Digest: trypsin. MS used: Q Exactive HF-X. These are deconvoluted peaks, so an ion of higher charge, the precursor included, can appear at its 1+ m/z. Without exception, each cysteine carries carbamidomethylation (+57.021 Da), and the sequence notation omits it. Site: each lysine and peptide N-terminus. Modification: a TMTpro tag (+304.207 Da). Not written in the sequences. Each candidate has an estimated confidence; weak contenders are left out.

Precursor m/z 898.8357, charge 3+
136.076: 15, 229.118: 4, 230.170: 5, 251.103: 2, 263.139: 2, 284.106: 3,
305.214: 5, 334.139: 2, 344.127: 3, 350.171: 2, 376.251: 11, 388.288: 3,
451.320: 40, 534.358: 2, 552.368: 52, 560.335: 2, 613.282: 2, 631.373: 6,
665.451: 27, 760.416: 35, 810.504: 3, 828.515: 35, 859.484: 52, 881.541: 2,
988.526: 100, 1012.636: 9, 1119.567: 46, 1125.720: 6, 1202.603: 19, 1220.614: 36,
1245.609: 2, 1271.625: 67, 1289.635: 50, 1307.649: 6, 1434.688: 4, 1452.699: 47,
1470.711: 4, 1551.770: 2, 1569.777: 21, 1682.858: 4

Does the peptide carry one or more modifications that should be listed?
None to report.

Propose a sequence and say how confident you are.
APSAEVEMTSYVLLAYLTK
Probability: 0.99

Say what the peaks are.
imm. Y = 136.076 | internal EV = 229.118 | internal SY = 251.103 | internal YV = 263.139 | intact tag = 305.214 | internal SYV = 350.171 | b_1 = 376.251 | y_1 = 451.320 | y_2-H2O = 534.358 | y_2 = 552.368 | b_3 = 560.335 | internal PSAEVE = 613.282 | b_4 = 631.373 | y_3 = 665.451 | b_5 = 760.416 | y_4-H2O = 810.504 | y_4 = 828.515 | b_6 = 859.484 | y_5-H2O = 881.541 | b_7 = 988.526 | y_6 = 1012.636 | b_8 = 1119.567 | y_7 = 1125.720 | b_9-H2O = 1202.603 | b_9 = 1220.614 | b_10-H2O = 1289.635 | b_10 = 1307.649 | b_11-H2O = 1452.699 | b_11 = 1470.711 | b_12-H2O = 1551.770 | b_12 = 1569.777 | b_13 = 1682.858

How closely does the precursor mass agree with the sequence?
m/z (calc) = 898.8355; error = +0.2 ppm.

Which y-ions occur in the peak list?
y1, y2, y3, y4, y6 and y7.

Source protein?
Alpha-2-macroglobulin-like (LOC103050261, A0A9F5JDR1), residues 958 to 976.